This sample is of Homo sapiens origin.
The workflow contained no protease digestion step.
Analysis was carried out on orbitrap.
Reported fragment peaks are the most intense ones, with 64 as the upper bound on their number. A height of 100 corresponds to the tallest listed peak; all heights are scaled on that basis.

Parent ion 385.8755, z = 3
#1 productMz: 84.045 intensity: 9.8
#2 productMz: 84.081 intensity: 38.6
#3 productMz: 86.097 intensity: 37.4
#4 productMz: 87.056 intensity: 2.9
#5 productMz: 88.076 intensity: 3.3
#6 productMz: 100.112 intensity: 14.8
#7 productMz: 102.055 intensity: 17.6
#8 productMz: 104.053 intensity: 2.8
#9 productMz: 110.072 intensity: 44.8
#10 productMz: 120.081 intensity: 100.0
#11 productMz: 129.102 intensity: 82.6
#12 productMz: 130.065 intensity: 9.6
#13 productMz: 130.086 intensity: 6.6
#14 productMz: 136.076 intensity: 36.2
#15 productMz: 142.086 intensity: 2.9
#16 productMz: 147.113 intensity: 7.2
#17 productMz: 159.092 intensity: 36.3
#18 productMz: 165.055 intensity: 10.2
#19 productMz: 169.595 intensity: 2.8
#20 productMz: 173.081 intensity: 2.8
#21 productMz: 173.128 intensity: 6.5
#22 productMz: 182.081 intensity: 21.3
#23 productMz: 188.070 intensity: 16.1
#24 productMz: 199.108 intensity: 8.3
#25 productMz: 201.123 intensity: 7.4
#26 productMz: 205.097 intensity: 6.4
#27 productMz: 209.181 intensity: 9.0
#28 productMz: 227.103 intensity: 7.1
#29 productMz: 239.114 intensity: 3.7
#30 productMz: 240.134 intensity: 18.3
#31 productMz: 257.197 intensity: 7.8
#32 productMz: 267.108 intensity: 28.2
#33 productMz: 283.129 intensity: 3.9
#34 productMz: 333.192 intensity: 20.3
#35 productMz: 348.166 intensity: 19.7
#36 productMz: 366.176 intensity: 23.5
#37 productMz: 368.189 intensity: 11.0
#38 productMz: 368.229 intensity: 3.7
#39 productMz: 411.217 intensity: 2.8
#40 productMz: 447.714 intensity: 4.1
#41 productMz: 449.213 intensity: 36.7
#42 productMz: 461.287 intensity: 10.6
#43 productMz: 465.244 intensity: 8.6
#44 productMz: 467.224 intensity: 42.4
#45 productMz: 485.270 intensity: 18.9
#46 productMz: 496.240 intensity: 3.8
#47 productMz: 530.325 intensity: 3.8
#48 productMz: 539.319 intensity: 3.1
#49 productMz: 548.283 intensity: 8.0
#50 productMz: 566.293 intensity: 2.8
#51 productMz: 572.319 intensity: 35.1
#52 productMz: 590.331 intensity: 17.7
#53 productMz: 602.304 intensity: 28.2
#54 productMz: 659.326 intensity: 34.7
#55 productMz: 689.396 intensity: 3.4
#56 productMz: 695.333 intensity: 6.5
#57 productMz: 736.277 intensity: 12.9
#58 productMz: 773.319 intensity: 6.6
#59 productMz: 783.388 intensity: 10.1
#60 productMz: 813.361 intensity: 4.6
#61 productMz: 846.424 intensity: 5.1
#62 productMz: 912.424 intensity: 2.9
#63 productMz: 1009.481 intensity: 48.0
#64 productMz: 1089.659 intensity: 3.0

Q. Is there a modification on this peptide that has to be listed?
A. None.

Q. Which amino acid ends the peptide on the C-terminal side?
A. W, tryptophan.

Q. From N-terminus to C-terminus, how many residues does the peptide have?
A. Length: 9 residues.

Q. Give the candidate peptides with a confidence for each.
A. HEVTVEKKW (confidence 99%)

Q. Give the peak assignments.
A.
y(1)+	205.097
y(2)+	333.192
y(3)+	461.287
y(4)+	590.331
y(5)+	689.396
b(2)+	267.108
b(3)+	366.176
b(4)+	467.224
b(5)+	566.293
b(6)+	695.333
b(6)++	348.166
y(4)-H2O+	572.319
b(4)-H2O+	449.213
b(5)-H2O+	548.283
a(2)+	239.114
immonium E-H2O	84.045
immonium K-NH3	84.081
immonium E	102.055
immonium H	110.072
immonium W	159.092

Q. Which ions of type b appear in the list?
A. b2, b3, b4, b5 and b6.